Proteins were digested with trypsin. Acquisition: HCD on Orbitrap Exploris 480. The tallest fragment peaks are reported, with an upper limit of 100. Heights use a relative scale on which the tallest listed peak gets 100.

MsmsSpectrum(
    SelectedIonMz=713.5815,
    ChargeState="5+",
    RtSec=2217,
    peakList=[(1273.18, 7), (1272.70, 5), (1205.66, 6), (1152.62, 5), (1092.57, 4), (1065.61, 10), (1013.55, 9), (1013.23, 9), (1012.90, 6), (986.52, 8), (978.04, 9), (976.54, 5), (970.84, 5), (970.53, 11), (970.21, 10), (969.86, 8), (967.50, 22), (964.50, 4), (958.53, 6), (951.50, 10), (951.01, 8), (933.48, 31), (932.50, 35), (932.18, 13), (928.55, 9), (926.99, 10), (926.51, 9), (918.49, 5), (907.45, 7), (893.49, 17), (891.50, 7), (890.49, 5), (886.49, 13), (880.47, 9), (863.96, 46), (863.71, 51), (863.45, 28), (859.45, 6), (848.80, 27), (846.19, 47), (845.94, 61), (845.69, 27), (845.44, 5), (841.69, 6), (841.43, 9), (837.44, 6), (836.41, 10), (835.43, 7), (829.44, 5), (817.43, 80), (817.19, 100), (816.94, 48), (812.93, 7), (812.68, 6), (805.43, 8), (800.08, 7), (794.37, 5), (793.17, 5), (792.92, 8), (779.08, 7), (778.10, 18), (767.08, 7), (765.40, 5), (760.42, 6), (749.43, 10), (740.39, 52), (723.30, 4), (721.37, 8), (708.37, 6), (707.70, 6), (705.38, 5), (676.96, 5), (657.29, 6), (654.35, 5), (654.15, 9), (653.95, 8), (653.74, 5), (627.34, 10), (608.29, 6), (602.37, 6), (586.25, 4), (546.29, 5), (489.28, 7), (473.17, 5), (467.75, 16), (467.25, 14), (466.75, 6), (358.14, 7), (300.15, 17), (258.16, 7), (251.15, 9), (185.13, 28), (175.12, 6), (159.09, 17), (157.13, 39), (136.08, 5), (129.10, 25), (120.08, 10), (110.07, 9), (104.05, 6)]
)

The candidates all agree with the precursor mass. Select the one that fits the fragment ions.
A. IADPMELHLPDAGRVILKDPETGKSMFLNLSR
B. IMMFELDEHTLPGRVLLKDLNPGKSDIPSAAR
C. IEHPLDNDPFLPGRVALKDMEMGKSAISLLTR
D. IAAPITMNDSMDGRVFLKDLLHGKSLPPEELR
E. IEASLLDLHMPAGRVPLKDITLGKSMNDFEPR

Best fit: A

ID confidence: 0.99
Interpreted peaks:
- 104.05: imm(M)
- 110.07: imm(H)
- 120.08: imm(F)
- 157.13: a2
- 175.12: y1
- 185.13: b2
- 300.15: b3
- 358.14: int PME
- 473.17: int DPME
- 489.28: y4
- 602.37: y5
- 608.29: int PMELH
- 627.34: y11^2
- 657.29: b6
- 721.37: int PMELHL
- 740.39: y13^2
- 749.43: y6
- 778.10: y21^3
- 848.80: y23^3
- 863.45: y7-NH3
- 880.47: y7
- 886.49: y24^3
- 907.45: b8
- 918.49: y16^2
- 932.18: y25^3
- 967.50: y8
- 969.86: y26^3
- 976.54: b18-H2O^2
- 1152.62: y10
- 1272.70: y23^2